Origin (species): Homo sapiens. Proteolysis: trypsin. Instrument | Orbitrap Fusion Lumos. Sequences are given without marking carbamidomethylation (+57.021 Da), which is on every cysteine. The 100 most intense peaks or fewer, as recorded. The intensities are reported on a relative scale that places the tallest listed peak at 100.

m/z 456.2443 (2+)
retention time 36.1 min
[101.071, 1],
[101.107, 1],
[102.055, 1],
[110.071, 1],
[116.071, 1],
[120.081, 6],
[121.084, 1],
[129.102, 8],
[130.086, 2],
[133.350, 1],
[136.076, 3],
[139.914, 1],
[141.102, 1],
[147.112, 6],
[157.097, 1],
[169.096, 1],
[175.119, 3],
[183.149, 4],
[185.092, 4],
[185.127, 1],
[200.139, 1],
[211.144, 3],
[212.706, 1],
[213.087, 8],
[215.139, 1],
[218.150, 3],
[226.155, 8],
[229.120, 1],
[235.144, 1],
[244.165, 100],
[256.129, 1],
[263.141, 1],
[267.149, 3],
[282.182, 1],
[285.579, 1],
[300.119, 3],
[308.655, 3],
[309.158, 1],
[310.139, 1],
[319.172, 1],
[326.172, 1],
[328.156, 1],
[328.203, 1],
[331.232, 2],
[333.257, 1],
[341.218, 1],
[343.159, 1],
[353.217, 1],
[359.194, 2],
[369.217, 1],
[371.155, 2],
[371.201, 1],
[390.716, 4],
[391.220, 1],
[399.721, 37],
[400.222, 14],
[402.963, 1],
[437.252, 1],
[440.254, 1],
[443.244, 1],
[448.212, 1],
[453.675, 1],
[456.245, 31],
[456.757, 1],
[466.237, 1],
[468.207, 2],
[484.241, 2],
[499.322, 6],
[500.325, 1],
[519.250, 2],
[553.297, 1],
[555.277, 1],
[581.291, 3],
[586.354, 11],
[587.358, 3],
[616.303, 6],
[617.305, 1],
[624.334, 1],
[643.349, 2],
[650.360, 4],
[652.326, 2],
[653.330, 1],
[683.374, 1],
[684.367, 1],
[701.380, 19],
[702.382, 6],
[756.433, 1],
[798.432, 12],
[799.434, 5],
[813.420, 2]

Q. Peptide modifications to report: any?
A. Modifications to report: none.

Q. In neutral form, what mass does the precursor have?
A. Neutral mass = 2 × (m/z − 1.00728) = 910.474 Da.

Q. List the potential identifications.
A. EPKEPSPK
Estimated confidence: 0.95

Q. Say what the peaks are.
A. 101.107 K immonium, 102.055 a_1, 129.102 y_1-H2O, 130.086 y_1-NH3, 147.112 y_1, 226.155 y_2-H2O, 244.165 y_2, 456.245 parent(2+), 466.237 b_4-H2O, 484.241 b_4, 553.297 a_5, 581.291 b_5
Likely also present: LPDSPALAK/2 at m/z 456.26, with 211.144 b_2, 218.150 y_2, 326.172 b_3, 331.232 y_3, 499.322 y_5, 586.354 y_6, 701.380 y_7, 798.432 y_8